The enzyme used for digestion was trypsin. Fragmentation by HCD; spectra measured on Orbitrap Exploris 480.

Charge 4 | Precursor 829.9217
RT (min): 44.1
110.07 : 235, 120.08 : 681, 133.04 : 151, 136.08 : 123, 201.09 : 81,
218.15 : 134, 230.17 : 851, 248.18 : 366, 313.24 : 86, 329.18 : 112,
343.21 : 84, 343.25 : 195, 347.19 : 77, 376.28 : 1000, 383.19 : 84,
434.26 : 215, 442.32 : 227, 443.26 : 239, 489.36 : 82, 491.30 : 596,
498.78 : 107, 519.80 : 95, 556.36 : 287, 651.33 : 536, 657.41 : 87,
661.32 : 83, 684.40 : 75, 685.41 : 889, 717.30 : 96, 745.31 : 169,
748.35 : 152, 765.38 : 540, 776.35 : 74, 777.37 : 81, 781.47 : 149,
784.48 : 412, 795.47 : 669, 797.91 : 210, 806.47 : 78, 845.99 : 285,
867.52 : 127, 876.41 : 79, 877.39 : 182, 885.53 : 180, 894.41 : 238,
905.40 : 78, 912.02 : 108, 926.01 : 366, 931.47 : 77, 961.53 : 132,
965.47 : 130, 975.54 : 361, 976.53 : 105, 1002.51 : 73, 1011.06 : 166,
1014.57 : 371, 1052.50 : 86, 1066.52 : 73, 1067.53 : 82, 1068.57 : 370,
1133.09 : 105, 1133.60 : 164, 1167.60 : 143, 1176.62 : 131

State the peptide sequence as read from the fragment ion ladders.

With a charge of 4+, the precursor at m/z 829.9217 amounts to 3315.658 Da as a neutral molecule.

We read the y series from the C-terminus, starting from water plus a proton (19.018):
y1 376.28: +357.26 = K(+229.16)
y2 491.30: +115.02 = D
y3 651.33: +160.03 = C(+57.02)
y4 765.38: +114.05 = N
y5 894.41: +129.03 = E
y6 965.47: +71.06 = A
y7 1052.50: +87.03 = S
Beyond the last y ion, up to the whole peptide (MH+): 2264.16 = a gap (residues unknown)

b series, reading in from the N-terminus, initial value a proton (1.007):
b1 343.25: +342.24 = L/I with the terminal +229.16
b2 442.32: +99.07 = V
b3 556.36: +114.04 = N
b4 685.41: +129.05 = E
b5 784.48: +99.07 = V
b6 885.53: +101.05 = T
b7 1014.57: +129.04 = E

Given the precursor mass, the b ion at 1014.57 and the y ion at 1052.50 break bonds that are 1250.60 apart: a gap (residues unknown)

That gives (tmt)-LVNEVTE{1250.60}SAENC(cam)DK(tmt); these steps do not settle the rest. L is written for L/I.

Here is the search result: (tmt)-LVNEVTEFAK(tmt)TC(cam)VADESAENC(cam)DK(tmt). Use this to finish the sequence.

1250.60 Da is FAK(tmt)TC(cam)VADE, whose residues add up to 1250.617.
Whole peptide: calculated 3315.657 Da, measured 3315.658.

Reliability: 0.99
Interpreted peaks: 120.08 is immonium F | 133.04 is immonium C(cam) | 201.09 is internal-AE | 230.17 is tag ion | 343.25 is b1 | 376.28 is y1 | 383.19 is y4(2+) | 442.32 is b2 | 491.30 is y2 | 556.36 is b3 | 651.33 is y3 | 685.41 is b4 | 748.35 is y4-NH3 | 765.38 is y4 | 784.48 is b5 | 795.47 is b10(2+) | 845.99 is b11(2+) | 867.52 is b6-H2O | 876.41 is y5-H2O | 877.39 is y5-NH3 | 885.53 is b6 | 894.41 is y5 | 926.01 is b12(2+) | 965.47 is y6 | 975.54 is b13(2+) | 1011.06 is b14(2+) | 1014.57 is b7 | 1052.50 is y7 | 1068.57 is b15(2+) | 1133.09 is b16(2+) | 1167.60 is b17-H2O(2+) | 1176.62 is b17(2+)